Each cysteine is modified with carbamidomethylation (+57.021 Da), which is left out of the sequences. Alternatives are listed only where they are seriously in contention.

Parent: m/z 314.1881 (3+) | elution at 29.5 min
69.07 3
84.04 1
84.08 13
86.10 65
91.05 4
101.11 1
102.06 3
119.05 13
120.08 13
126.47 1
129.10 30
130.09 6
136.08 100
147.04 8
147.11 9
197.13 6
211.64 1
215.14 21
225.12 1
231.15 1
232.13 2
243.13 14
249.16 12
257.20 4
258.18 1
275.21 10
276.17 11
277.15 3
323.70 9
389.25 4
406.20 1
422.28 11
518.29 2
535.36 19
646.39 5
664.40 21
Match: YIELFKK (confidence 0.99)
Modifications: none
Elemental formula: C47H73N9O11
Calculated monoisotopic mass: 939.5430 Da
Cleavages seen: 6 of 6
Protein: Vacuolar protein sorting-associated protein (SMACR_09548, A0A8S8ZY54)
Position in protein: 352-358
Peak labels: 84.04 [immonium E-H2O] | 84.08 [immonium K-NH3] | 86.10 [immonium L/I] | 101.11 [immonium K] | 102.06 [immonium E] | 120.08 [immonium F] | 129.10 [y1-H2O] | 130.09 [y1-NH3] | 136.08 [immonium Y] | 147.11 [y1] | 211.64 [y3++] | 215.14 [internal-IE-CO] | 225.12 [internal-IE-H2O] | 243.13 [internal-IE] | 249.16 [a2] | 257.20 [y2-H2O] | 258.18 [y2-NH3] | 275.21 [y2] | 276.17 [internal-FK] | 277.15 [b2] | 323.70 [y5-H2O++] | 389.25 [y6++] | 406.20 [b3] | 422.28 [y3] | 535.36 [y4] | 646.39 [y5-H2O] | 664.40 [y5]

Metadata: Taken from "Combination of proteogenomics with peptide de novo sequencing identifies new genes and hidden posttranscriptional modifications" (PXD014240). This one is from Sordaria macrospora. The sample: strain: R19027 (wild type); genotype: wild type; genome: PRJNA391581; material: mycelium; time: 7 days; medium: BMM liquid medium; method: trypsin digestion, pH 8. The proteins were cleaved with trypsin.